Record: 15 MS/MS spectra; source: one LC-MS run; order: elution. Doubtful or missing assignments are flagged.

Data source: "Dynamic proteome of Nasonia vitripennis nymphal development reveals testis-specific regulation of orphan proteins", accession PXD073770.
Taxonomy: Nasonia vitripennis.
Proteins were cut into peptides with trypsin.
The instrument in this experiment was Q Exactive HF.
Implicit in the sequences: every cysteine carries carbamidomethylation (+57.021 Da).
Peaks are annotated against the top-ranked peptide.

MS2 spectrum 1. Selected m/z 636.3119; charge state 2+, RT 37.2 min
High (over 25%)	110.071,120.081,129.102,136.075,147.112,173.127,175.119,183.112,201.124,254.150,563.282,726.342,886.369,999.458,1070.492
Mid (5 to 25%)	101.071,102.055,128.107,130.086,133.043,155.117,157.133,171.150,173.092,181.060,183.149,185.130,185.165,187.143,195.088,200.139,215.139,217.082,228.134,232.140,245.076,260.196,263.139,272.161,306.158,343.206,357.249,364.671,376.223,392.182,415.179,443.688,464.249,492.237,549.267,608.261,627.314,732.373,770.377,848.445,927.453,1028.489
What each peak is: y1 (175.119), y4 (492.237), y5 (563.282), y6 (726.342), y7 (886.369), y7(2+) (443.688), y8 (999.458), y9 (1070.492), b2 (201.124), b3 (272.161), b2-18 (183.112), b3-18 (254.150), a2 (173.127), internal AL-28 (157.133), internal TA (173.092), internal AL (185.130), imm. E (102.055), imm. C(cam) (133.043), imm. Y (136.075)
Candidate: VTALCYASTER via the M+1 peak (almost certain, 99%)
PTMs: only the fixed ones | Matched intensity: 54%

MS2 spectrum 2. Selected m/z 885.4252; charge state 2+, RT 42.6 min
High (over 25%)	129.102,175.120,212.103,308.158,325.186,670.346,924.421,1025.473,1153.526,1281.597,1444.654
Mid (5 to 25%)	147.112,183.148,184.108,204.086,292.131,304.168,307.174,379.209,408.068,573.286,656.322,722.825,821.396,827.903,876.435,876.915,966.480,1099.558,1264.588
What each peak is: y1 (175.120), y3 (379.209), y5 (573.286), y8 (924.421), y9 (1025.473), y10 (1153.526), y11 (1281.597), y12 (1444.654), y12(2+) (722.825), y14(2+) (827.903), b2 (212.103), b3 (325.186), y11-17 (1264.588), b3-18 (307.174), b3-17 (308.158), a2 (184.108)
Candidate: NPIYQQTSTYGHFGR via the M+1 peak (almost certain, 99%)
PTMs: none | Matched intensity: 73%

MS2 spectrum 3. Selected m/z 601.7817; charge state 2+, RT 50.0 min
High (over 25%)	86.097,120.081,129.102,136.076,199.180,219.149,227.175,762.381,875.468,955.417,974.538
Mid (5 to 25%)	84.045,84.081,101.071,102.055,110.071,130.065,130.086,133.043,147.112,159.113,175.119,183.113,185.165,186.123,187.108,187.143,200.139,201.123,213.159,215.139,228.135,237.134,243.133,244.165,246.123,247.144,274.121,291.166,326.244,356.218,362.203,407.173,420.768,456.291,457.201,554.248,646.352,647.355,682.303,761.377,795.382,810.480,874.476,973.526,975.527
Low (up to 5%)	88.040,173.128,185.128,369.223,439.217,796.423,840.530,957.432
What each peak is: y1 (147.112), y3 (439.217), y4 (554.248), y5 (682.303), y6 (795.382), y7 (955.417), b2 (247.144), b3 (407.173), y1-18 (129.102), y1-17 (130.086), a2 (219.149), imm. E-18 (84.045), imm. K-17 (84.081), imm. L/I (86.097), imm. D (88.040), imm. Q (101.071), imm. E (102.055), imm. F (120.081), imm. C(cam) (133.043), imm. Y (136.076)
Candidate: FVCIQDYEK via the M+1 peak (highly likely, 90%)
PTMs: only the fixed ones | Matched intensity: 44%

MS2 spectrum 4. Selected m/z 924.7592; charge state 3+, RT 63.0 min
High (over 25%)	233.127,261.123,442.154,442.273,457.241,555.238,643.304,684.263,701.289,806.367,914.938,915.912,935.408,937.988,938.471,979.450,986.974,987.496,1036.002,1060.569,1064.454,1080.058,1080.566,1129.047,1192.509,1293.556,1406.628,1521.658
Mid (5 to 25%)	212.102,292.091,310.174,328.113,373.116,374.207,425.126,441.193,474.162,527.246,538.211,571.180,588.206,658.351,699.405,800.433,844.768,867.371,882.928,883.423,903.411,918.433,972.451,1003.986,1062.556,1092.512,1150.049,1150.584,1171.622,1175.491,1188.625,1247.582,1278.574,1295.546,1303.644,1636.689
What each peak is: y4 (442.273), y7 (699.405), y10 (1060.569), y11 (1188.625), y12 (1303.644), y17(2+) (914.938), y18(2+) (979.450), y19(2+) (1036.002), b3 (373.116), b4 (474.162), b5 (588.206), b6 (701.289), y11-17 (1171.622), y17-64(2+) (882.928), b5-17 (571.180), b6-17 (684.263), p-18(3+) (918.433), y17-64(2+) M+1 (883.423)
Candidate: CPDTNILEGPM[Oxidation]SHDQPTYASVPGIR via the M+1 peak (more likely than not, 80%); alternatively CPDTN[Deamidated]ILEGPM[Oxidation]SHDQPTYASVPGIR (less likely, 5%); alternatively something else (less likely, 15%)
Deamidation and a 13C precursor both add about 1 Da.

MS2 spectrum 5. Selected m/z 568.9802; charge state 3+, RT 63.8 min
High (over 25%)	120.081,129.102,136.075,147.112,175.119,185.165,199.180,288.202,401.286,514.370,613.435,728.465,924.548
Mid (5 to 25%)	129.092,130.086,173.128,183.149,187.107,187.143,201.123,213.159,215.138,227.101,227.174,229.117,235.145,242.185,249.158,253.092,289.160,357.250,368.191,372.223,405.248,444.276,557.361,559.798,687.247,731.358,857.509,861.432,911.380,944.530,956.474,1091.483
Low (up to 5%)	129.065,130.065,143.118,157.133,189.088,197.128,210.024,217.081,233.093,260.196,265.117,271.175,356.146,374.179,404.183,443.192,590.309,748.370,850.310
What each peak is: y1 (175.119), y2 (288.202), y3 (401.286), y4 (514.370), y5 (613.435), y6 (728.465), y7 (857.509), y8 (944.530), b2 (242.185), b3 (405.248), b9 (1091.483), y2-17 (271.175), internal PEE (356.146), internal PEESED (687.247), imm. Y (136.075)
Candidate: LKYPEESEDVLLLR via the M+1 peak (almost certain, 99%)
PTMs: none | Matched intensity: 37%

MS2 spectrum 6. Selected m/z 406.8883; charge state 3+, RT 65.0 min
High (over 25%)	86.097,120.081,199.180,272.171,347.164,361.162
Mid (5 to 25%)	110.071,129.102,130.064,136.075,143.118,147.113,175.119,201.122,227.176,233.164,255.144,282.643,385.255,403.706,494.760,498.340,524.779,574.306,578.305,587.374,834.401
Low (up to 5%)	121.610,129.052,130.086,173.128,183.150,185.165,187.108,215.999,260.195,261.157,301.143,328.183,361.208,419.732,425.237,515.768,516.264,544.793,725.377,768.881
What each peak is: y1 (175.119), y2 (272.171), y3 (385.255), y4 (498.340), y9(2+) (524.779), y10(2+) (574.306), b8 (834.401), y2-17 (255.144), y9-18(2+) (515.768), y9-17(2+) (516.264), a2 (143.118), internal II-28 (199.180), internal II (227.176), imm. L/I (86.097)
Candidate: AVAQALEIIPR + a calcium ion in place of two protons (+37.947 Da) (site open) (highly likely, 90%)

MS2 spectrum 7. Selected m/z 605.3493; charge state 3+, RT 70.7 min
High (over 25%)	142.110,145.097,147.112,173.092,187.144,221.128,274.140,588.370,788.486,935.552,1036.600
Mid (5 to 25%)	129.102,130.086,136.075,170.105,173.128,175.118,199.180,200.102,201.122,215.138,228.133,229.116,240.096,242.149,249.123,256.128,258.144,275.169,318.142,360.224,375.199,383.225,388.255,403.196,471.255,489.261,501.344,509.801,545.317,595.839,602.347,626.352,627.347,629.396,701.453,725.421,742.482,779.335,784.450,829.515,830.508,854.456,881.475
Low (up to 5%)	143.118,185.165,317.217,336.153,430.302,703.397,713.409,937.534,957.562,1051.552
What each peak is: y1 (147.112), y3 (317.217), y4 (430.302), y6 (629.396), y7 (742.482), y8 (829.515), y9 (957.562), b6 (626.352), b7 (725.421), b8 (854.456), b12(2+) (627.347), y1-18 (129.102), y1-17 (130.086), b10-18 (1051.552)
Candidate: KGETPLVEQSLAQIGIK via the M+3 peak (highly likely, 90%)
PTMs: none | Matched intensity: 16%

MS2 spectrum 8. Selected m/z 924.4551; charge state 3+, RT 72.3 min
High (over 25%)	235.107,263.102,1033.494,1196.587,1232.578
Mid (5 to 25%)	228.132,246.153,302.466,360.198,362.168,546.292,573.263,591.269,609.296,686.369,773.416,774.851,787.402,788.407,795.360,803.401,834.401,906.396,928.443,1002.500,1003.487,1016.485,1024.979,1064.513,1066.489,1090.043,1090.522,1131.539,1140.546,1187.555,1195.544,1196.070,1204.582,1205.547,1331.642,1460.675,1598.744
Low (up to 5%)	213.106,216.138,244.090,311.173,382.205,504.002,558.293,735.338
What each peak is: y3 (360.198), y5 (546.292), y7 (773.416), y10 (1002.500), y11 (1131.539), y12 (1232.578), y13 (1331.642), y14 (1460.675), y20(2+) (1033.494), y21(2+) (1090.043), y22(2+) (1140.546), y23(2+) (1204.582), b2 (263.102), b3 (362.168), b5 (591.269), b23(2+) (1205.547), y9-17 (928.443), y16-17(2+) (834.401), y20-17(2+) (1024.979), y23-17(2+) (1196.070), b5-18 (573.263), b23-18(2+) (1196.587), a2 (235.107), internal VQ (228.132), internal EGG (244.090), internal LPNG (382.205)
Candidate: DFVQTLPNGLSHEVTEGGDNLSVGQR via the M+2 peak (almost certain, 99%)
PTMs: none | Matched intensity: 73%

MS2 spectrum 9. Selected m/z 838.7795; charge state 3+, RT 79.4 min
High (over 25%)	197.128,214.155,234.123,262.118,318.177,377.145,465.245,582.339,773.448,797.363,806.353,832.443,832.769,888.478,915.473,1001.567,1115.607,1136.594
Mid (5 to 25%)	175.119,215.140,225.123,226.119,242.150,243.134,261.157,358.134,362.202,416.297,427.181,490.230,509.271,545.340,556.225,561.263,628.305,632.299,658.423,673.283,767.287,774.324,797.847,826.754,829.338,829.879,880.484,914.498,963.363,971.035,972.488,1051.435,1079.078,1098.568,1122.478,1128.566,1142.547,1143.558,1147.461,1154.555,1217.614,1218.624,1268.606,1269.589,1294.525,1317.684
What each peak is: y1 (175.119), y3 (416.297), y4 (545.340), y5 (658.423), y6 (773.448), y7 (888.478), y8 (1001.567), y9 (1115.607), y15(2+) (914.498), y16(2+) (971.035), y18(2+) (1079.078), y19(2+) (1136.594), b2 (242.150), y9-17 (1098.568), b2-17 (225.123), b4-17 (427.181), b5-17 (556.225), b7-18 (797.363), b10-17 (1154.555), b11-17 (1268.606), a2 (214.155), p-18(3+) (832.443), p-17(3+) (832.769), internal EI-28 (215.140), internal EI (243.134)
Candidate: QLDSEIEKLDNLNIDDIEKLR via the M+1 peak (highly likely, 95%)
PTMs: none | Matched intensity: 46%

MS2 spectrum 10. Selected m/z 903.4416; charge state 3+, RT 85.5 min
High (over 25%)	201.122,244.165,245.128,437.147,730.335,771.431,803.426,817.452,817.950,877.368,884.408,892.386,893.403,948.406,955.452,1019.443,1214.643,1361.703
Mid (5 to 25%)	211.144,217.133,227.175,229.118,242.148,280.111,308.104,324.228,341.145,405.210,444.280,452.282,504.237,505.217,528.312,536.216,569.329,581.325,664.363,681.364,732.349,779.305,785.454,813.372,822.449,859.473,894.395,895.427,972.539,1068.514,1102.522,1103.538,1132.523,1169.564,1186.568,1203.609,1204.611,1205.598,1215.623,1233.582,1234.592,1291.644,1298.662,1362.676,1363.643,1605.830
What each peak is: y4 (504.237), y6 (730.335), y7 (877.368), y8 (948.406), y9 (1019.443), y10 (1132.523), y11 (1233.582), b2 (308.104), b3 (437.147), b4 (536.216), b6 (779.305), b7 (892.386), b9 (1102.522), y7-64 (813.372), y8-64 (884.408), a2 (280.111), internal IPL (324.228), internal PLLQ (452.282), internal PLLQE (581.325), y11 M+1 (1234.592)
Candidate: CFEVQDIPLLQETIAAM[Oxidation]PEEEAR via the M+3 peak (highly likely, 90%)
PTMs: oxidation on M17 | Matched intensity: 39%

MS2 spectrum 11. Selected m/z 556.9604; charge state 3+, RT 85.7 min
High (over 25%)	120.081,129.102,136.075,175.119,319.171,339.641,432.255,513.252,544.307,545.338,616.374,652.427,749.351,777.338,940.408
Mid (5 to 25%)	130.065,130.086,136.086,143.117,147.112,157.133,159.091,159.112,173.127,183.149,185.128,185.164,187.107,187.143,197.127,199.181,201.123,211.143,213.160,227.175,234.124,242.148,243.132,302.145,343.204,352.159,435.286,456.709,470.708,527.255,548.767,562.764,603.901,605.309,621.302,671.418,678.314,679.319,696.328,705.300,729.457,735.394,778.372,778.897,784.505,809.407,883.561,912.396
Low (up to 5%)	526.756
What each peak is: y1 (175.119), y3 (319.171), y4 (432.255), y5 (545.338), y6 (616.374), y7 (729.457), y11(2+) (621.302), b2 (201.123), b7 (777.338), b8 (940.408), y3-17 (302.145), a2 (173.127), a7 (749.351), internal IA-28 (157.133), internal LP-28 (183.149), internal IA (185.128), internal II-28 (199.181), internal LP (211.143), internal II (227.175), imm. Y (136.075)
Candidate: LSNLPDVYIAIISGR with a calcium ion in place of two protons (+37.947 Da) (unlocalised) (highly likely, 90%)

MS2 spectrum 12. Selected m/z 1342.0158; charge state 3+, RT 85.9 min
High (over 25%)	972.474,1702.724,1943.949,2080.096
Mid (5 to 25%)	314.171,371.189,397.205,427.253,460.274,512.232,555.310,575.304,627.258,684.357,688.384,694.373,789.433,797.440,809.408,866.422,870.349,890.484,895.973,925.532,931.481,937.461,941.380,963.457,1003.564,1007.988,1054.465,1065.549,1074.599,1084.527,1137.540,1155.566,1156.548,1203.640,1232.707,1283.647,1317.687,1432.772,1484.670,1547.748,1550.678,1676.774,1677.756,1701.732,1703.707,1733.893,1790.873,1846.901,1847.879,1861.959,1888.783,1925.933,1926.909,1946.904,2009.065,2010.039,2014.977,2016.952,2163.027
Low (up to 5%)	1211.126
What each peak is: y4 (460.274), y5 (575.304), y6 (688.384), y7 (789.433), y8 (890.484), y9 (1003.564), y10 (1074.599), y11 (1203.640), y12 (1317.687), y14 (1547.748), y15 (1676.774), y17 (1846.901), y18 (1943.949), y18(2+) (972.474), y19 (2014.977), y19(2+) (1007.988), b3 (314.171), b4 (427.253), b5 (555.310), b6 (684.357), b7 (797.440), b8 (925.532), b11 (1232.707), b17(2+) (895.973), b18 (1861.959), b18(2+) (931.481), b19 (2009.065), b20 (2080.096), y18-18 (1925.933), y18-17 (1926.909), y18-18(2+) (963.457), internal ELQ (371.189), internal PGLE (397.205), internal PGLED (512.232), internal PGLEDD (627.258)
Candidate: LAELQELKPPLTVADDGAFAPGLEDDNEALTTLDEAIK via the M+1 peak (almost certain, 99%)
PTMs: none | Matched intensity: 67%

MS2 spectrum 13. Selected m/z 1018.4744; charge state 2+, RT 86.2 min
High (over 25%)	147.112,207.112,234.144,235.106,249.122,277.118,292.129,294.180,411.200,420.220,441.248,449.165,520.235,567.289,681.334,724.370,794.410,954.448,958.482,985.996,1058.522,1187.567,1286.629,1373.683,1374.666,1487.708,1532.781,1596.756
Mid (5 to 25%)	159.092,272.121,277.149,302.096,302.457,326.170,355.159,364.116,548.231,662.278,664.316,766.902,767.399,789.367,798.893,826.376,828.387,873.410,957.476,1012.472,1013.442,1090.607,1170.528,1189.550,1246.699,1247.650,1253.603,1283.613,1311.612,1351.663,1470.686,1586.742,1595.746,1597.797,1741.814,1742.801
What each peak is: y1 (147.112), y2 (234.144), y3 (420.220), y4 (567.289), y5 (681.334), y6 (794.410), y7 (957.476), y8 (1058.522), y9 (1187.567), y10 (1286.629), y11 (1373.683), y12 (1487.708), b2 (277.118), b4 (449.165), b5 (548.231), b6 (662.278), y5-17 (664.316), y9-17 (1170.528), y12-17 (1470.686), y15-17 (1741.814), a2 (249.122), a5 (520.235), internal GDV (272.121), internal EGD (302.096), imm. W (159.092), y7 M+1 (958.482)
Candidate: FEGDVNSVETYLNFWSK via the M+1 peak (almost certain, 99%)
PTMs: none | Matched intensity: 52%

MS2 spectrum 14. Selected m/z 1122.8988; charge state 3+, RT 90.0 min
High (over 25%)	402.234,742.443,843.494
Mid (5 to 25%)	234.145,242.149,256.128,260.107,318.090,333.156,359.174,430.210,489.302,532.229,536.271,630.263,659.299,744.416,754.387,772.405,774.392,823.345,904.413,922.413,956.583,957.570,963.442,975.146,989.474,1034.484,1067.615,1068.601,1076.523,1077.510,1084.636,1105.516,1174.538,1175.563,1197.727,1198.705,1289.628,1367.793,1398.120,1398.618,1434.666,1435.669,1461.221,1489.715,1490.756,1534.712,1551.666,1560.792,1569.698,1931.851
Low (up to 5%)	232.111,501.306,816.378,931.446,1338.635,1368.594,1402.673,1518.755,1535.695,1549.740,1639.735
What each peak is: y2 (234.145), y4 (402.234), y5 (501.306), y8 (774.392), y10 (989.474), y11 (1076.523), y13 (1289.628), y16 (1560.792), b2 (260.107), b3 (359.174), b4 (430.210), b8 (772.405), y5-18(2+) (242.149), b8-18 (754.387), a2 (232.111), internal PAS (256.128)
Candidate: CVVAATGIPLSELEM[Oxidation]FAASLNVSSQDSAVPASK via the M+1 peak (highly likely, 90%)
PTMs: oxidation on M15 | Matched intensity: 33%

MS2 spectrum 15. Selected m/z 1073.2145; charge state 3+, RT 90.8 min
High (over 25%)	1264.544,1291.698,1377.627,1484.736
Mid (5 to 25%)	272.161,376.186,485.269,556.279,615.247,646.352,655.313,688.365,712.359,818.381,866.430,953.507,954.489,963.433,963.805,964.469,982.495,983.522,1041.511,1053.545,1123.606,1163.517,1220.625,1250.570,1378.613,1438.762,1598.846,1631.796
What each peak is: y4 (556.279), y6 (712.359), y8 (953.507), y10 (1123.606), y12 (1291.698), y12(2+) (646.352), y13 (1438.762), b3 (272.161), b5 (485.269), b8 (866.430), y19-18(2+) (1053.545)
Candidate: SAIVNAFYEPNENSIQFPAGILQGVFFDK via the M+2 peak (more likely than not, 80%); alternatively SAIVNAFYEPNEN[Deamidated]SIQFPAGILQGVFFDK via the M+1 peak (less likely, 5%); alternatively something else (less likely, 15%)
Deamidation and a 13C precursor both add about 1 Da.